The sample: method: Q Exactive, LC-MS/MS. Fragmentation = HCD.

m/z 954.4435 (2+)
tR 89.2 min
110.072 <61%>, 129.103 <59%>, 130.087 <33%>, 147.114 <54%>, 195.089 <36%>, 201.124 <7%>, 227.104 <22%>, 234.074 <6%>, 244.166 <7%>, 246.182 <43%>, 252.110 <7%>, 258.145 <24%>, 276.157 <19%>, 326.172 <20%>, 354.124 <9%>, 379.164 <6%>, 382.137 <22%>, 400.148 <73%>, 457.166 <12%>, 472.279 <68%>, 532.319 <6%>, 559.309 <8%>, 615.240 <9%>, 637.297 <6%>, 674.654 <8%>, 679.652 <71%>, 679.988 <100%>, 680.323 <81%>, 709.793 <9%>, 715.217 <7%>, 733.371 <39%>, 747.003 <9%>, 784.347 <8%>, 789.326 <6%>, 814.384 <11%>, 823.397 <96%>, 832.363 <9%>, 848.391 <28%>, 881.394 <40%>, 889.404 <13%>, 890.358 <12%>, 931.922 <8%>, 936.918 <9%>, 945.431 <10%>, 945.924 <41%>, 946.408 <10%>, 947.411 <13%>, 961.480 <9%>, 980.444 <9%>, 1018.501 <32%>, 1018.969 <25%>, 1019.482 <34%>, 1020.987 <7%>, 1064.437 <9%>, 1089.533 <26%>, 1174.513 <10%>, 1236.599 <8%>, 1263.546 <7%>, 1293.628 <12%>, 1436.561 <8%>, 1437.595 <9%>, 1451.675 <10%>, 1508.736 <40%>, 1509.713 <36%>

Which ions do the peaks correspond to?
y1+ +K at 147.114; y2+ +V at 246.182; y4+ +PE at 472.279; y5+ +S at 559.309; y7+ +SS at 733.371; y8+ +D at 848.391; y9+ +I at 961.480; y10+ +G at 1018.501; y11+ +A at 1089.533; y12+ +F at 1236.599; y13+ +G at 1293.628; y15+ +GT at 1451.675; y16+ +G at 1508.736; y17++ +H at 823.397; b3+ +MMH at 400.148; b4+ +G at 457.166; b6+ +GT at 615.240; b9+ +GFA at 890.358; b18++ at 881.394; y1-H2O+ at 129.103; y1-NH3+ at 130.087; y17-H2O++ at 814.384; b3-H2O+ at 382.137; b15-H2O++ at 709.793; precursor-H2O++ at 945.431; precursor-NH3++ at 945.924; internal HG at 195.089; internal PE at 227.104; internal HGG at 252.110; internal PEV at 326.172; imm. H at 110.072

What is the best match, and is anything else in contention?
MMHGGTGFAGIDSSSPEVK
Estimated confidence: 0.99

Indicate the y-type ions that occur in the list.
y1, y2, y4, y5, y7, y8, y9, y10, y11, y12, y13, y15, y16 and y17.

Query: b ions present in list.
b3, b4, b6, b9 and b18.